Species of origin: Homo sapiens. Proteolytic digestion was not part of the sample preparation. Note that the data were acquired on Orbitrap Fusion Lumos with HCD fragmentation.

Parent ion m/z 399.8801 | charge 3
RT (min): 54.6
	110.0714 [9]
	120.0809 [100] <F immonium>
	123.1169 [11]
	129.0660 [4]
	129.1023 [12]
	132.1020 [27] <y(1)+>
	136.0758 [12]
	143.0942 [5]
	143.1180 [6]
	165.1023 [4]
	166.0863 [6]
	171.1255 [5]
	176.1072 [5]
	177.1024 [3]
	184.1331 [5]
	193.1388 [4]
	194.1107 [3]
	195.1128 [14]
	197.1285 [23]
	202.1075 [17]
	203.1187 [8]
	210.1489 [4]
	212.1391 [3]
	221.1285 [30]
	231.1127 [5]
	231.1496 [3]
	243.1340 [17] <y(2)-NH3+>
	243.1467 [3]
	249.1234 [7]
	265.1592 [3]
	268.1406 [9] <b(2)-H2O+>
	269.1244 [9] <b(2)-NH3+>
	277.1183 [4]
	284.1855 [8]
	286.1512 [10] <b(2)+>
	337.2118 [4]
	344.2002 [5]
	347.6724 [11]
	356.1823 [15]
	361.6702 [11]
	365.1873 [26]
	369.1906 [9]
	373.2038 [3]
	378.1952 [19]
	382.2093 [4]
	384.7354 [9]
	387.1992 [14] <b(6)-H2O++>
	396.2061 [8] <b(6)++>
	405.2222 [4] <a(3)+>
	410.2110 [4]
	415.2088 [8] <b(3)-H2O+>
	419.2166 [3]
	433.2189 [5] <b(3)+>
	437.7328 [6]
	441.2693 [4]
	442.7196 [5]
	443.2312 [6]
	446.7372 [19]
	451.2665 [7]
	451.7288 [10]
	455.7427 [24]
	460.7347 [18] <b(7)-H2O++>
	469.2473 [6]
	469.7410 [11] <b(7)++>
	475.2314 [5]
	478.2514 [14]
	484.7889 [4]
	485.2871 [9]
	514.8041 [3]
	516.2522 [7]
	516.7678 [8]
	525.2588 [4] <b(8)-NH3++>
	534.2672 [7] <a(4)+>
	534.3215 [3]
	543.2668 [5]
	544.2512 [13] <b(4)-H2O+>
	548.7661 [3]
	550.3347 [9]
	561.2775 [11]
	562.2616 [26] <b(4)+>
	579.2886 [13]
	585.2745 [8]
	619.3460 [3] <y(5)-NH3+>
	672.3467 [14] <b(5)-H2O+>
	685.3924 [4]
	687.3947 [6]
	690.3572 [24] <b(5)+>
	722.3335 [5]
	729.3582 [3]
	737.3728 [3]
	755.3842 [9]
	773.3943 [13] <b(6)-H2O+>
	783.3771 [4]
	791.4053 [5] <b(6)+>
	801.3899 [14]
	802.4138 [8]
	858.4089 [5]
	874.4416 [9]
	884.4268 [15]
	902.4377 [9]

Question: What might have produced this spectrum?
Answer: ERFEKTFQL
Reliability: 99%
Close rivals: n/a

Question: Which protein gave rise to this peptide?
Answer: Mannosyl-oligosaccharide glucosidase (MOGS, Q13724), residues 370 to 378.

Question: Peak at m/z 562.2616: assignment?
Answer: At m/z 562.2616: b(4)+, corresponding to the first 4 residues (ERFE), charge 1+.

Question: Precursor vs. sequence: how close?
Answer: The m/z calculates to 399.8803, so the error is -0.4 ppm.

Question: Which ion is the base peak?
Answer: What appears at m/z 120.0809 is F immonium, namely the immonium ion of phenylalanine.